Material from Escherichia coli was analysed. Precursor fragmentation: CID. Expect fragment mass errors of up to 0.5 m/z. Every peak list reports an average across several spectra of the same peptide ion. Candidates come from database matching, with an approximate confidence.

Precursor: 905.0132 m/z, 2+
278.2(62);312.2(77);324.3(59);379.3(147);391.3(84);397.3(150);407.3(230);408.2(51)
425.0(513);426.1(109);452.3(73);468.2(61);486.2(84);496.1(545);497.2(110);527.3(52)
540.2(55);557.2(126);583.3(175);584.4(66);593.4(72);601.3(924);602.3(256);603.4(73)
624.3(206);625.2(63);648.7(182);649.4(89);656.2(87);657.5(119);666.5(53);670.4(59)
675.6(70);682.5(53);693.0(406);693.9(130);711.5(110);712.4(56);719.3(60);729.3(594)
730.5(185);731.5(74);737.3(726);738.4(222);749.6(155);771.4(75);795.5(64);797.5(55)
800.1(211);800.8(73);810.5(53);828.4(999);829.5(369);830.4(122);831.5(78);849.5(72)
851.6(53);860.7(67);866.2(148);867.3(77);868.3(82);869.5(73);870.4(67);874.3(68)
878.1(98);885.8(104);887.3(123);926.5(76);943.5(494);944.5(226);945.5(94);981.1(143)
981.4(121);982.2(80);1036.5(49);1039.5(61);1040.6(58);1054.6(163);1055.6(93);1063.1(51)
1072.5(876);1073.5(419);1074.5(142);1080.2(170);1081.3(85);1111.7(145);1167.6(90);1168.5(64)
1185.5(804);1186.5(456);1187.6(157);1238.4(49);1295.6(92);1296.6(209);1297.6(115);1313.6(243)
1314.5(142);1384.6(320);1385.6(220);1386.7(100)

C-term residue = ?
Lysine, K.

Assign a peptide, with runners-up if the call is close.
* Q(-17.03)VTIAQLEDVKPLLMK - 99%

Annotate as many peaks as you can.
601.3 = y5+; 729.3 = y6+; 828.4 = y7+; 943.5 = y8+; 1072.5 = y9+; 1185.5 = y10+; 593.4 = y10++; 1313.6 = y11+; 657.5 = y11++; 1384.6 = y12+; 693.0 = y12++; 749.6 = y13++; 800.1 = y14++; 425.0 = b4+; 496.1 = b5+; 624.3 = b6+; 737.3 = b7+; 866.2 = b8+; 981.4 = b9+; 486.2 = y4-H2O+; 583.3 = y5-H2O+; 926.5 = y8-NH3+; 1295.6 = y11-H2O+; 1296.6 = y11-NH3+; 719.3 = b7-H2O+; 468.2 = a5+; 426.1 = b4+ 13C; 497.2 = b5+ 13C; 584.4 = y5-H2O+ 13C; 602.3 = y5+ 13C; 625.2 = b6+ 13C; 738.4 = b7+ 13C; 829.5 = y7+ 13C; 867.3 = b8+ 13C; 944.5 = y8+ 13C; 1073.5 = y9+ 13C; 1186.5 = y10+ 13C; 1297.6 = y11-NH3+ 13C; 1314.5 = y11+ 13C; 1385.6 = y12+ 13C

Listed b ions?
b4, b5, b6, b7, b8 and b9.